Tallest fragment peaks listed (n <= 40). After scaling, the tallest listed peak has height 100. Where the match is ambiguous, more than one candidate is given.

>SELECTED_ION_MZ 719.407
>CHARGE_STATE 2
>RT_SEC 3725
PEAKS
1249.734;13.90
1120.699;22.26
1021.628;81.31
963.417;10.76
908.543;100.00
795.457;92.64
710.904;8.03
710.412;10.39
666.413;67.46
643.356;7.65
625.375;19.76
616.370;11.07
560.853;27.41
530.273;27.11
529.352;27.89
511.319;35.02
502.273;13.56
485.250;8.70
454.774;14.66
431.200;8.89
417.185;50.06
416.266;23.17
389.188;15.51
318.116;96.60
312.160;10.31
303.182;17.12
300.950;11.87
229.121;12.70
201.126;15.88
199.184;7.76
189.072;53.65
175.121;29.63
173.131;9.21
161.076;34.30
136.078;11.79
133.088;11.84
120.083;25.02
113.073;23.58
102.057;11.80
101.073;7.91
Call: GMEVLLEHLLQR [very high, 99%]
Mods: none | Elemental formula: C63H108N18O18S | Calculated monoisotopic mass: 1436.7810 Da | Cleavages seen: 10 of 11 | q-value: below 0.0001 | Neutral mass: 1436.799 Da | Residues the ladder does not order: G1-M2
Interpreted peaks:
* 101.07 = imm Q
* 102.06 = imm E
* 161.08 = a2
* 175.12 = y1
* 189.07 = b2
* 201.13 = int(EV-CO)
* 229.12 = int(EV)
* 303.18 = y2
* 318.12 = b3
* 389.19 = a4
* 416.27 = y3
* 417.19 = b4
* 454.77 = y7++
* 502.27 = a5
* 511.32 = y8++
* 529.35 = y4
* 530.27 = b5
* 560.85 = y9++
* 616.37 = y10-H2O++
* 625.38 = y10++
* 643.36 = b6
* 666.41 = y5
* 795.46 = y6
* 908.54 = y7
* 1021.63 = y8
* 1120.70 = y9
* 1249.73 = y10

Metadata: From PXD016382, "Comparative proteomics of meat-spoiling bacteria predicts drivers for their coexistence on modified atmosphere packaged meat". Sample conditions: material: bacterial cells; medium: meat simulation medium; time: exponential growth phase. Proteolysis: trypsin. Spectra from Q Exactive HF-X, fragmentation method HCD.